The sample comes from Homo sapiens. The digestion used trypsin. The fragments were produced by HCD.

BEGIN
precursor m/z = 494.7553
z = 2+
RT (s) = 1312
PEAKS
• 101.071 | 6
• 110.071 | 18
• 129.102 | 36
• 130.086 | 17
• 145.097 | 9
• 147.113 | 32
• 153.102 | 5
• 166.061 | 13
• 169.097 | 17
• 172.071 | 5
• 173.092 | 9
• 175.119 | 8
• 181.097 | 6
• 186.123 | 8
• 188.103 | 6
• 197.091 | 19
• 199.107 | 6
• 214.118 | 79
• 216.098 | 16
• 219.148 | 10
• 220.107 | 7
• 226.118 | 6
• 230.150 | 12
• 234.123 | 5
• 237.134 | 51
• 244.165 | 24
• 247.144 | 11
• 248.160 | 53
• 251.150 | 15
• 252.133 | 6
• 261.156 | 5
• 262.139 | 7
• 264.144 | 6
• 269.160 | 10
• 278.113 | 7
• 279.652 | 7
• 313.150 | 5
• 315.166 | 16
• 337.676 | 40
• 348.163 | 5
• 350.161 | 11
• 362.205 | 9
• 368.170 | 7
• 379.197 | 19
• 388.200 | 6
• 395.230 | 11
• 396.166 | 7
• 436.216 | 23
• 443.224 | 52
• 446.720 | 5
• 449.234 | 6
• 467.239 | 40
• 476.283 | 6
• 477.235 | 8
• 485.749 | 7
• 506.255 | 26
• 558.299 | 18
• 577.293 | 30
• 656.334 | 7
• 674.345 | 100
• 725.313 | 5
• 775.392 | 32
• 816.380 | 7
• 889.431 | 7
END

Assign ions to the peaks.
y1 +K 147.11
y3 +SQ 362.21
y4 +S 449.23
y5 +G 506.26
y6 +A 577.29
y7 +P 674.35
y7(2+) 337.68
y8 +T 775.39
y8(2+) 388.20
y9 +N 889.43
b2 +VN 214.12
b3 +T 315.17
y1-18 129.10
y1-17 130.09
y7-18 656.33
y8-18(2+) 379.20
y9-18(2+) 436.22
b2-17 197.09
a2 186.12
precursor-18(2+) 485.75
int. PA 169.10
int. TP-18 181.10
int. NT-28 188.10
int. TP 199.11
int. NT 216.10
int. PAG 226.12
int. NTP 313.15
imm Q 101.07

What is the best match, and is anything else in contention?
VNTPAGSSQK 99%

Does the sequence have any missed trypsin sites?
There are none.

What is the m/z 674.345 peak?
The identity of the m/z 674.345 peak is y7: the last 7 residues (PAGSSQK), charge 1+.

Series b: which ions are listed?
b2 and b3.